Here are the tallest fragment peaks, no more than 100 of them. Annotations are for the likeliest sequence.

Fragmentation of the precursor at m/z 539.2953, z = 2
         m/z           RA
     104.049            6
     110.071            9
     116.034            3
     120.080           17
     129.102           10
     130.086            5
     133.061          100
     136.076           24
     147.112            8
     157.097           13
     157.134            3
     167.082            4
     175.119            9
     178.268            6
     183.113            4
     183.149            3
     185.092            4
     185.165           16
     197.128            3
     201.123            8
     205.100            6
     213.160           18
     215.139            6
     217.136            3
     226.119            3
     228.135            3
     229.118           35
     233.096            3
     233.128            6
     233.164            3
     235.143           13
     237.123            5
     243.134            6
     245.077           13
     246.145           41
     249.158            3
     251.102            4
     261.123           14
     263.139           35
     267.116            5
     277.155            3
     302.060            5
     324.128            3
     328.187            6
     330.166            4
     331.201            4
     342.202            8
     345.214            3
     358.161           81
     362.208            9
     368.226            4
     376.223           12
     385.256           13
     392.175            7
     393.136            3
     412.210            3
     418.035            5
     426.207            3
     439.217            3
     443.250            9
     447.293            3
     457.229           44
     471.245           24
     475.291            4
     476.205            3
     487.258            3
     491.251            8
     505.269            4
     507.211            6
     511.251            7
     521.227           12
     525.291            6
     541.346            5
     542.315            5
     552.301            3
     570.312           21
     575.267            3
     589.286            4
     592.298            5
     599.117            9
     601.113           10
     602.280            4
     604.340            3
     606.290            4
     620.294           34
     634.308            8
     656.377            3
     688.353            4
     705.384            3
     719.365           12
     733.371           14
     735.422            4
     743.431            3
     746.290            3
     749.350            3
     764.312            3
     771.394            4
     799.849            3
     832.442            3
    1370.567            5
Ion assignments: y1 133.061, y2 246.145, y3 345.214, b2 229.118, b3 358.161, b4 471.245, b5 570.312, b6 733.371, b7 832.442, y1-NH3 116.034, y2-H2O 228.135, y3-NH3 328.187, y4-NH3 491.251, b5-H2O 552.301, a2 201.123, a3 330.166, a4 443.250, a5 542.315, a6 705.384, int EIV 342.202, int VYV 362.208, int IVY 376.223, int DEIV 457.229, int IVYV 475.291, int EIVY 505.269, Y immonium 136.076
Likeliest peptide: IDEIVYVIN - 99%
Mods: none
Chemical formula: C50H80N10O16
Error: +0.6 ppm
Cleavages seen: 7 of 8
Neutral mass: 1076.576 Da
Specificity: one end was not made by the enzyme

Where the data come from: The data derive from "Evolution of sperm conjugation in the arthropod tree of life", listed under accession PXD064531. Conditions of this sample: organism: Cuerna striata; material: spermatostyles (pooled from several males); extract: SDS-PAGE gel slice, in-gel tryptic digest; fraction: gel slice 4. The digesting enzyme was trypsin. The instrument was Orbitrap Fusion Lumos.